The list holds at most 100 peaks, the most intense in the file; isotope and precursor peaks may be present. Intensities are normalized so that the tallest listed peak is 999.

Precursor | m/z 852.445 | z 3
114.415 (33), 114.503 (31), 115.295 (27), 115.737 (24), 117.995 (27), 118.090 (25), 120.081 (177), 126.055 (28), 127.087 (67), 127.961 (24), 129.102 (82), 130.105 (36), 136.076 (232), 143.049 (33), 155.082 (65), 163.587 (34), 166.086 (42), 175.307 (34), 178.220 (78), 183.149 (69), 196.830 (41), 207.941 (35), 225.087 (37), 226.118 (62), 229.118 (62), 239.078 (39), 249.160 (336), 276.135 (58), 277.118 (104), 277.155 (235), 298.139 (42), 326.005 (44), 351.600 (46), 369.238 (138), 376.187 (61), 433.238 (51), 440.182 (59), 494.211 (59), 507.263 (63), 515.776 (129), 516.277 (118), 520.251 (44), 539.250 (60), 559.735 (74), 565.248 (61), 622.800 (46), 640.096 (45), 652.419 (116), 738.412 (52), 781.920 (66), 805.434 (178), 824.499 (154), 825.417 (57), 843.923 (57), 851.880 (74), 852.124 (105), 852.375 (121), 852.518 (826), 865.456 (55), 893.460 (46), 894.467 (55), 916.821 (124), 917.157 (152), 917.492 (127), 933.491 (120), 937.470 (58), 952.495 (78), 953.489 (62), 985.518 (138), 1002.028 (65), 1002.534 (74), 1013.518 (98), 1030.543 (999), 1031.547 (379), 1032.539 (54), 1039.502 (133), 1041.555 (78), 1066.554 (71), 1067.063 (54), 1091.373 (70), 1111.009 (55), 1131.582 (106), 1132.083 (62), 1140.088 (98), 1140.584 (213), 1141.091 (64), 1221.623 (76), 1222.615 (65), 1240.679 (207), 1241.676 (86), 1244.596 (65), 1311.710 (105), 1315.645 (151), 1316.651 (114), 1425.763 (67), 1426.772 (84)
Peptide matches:
1. IYFEVVNQHNAPIPQGGRGAIQF [confident]
Modifications: none; Monoisotopic mass: 2554.3081 Da; Explained intensity: 57%; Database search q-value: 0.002; Observed mass: 2554.313 Da; Stretches of unproven order: V6-N7, P12-I13, G16-I21
Fragment annotation:
120.08,Imm-F
136.08,Imm-Y
166.09,y1
226.12,int. PQ
229.12,int. EV
249.16,a2
276.14,y2-H2O
277.12,y2-NH3
277.16,b2
376.19,int. FEV
440.18,int. YFE
494.21,int. NQHN
507.26,y10-NH3++
515.78,y10++
516.28,y10++ isotope
539.25,int. YFEV
622.80,b10++
781.92,y15++
805.43,y8
865.46,b7
933.49,y9
952.50,y18++
1002.03,y19++
1002.53,y19++ isotope
1013.52,y10-NH3
1030.54,y10
1031.55,y10 isotope
1066.55,y20++
1067.06,y20++ isotope
1131.58,b21++
1132.08,b21++ isotope
1140.09,y21++
1140.58,y21++ isotope
1141.09,y21++ 2nd isotope
1221.62,y22++
1240.68,y12
1241.68,y12 isotope
1244.60,b10
1311.71,y13
1315.65,b11
1316.65,b11 isotope
1425.76,y14
1426.77,y14 isotope

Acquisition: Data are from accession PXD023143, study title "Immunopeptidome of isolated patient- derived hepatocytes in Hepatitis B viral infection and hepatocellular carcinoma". Organism: Homo sapiens. The peptides under study were measured in the absence of a protease digestion step. Acquisition details: instrument Orbitrap Fusion Lumos, fragmentation HCD.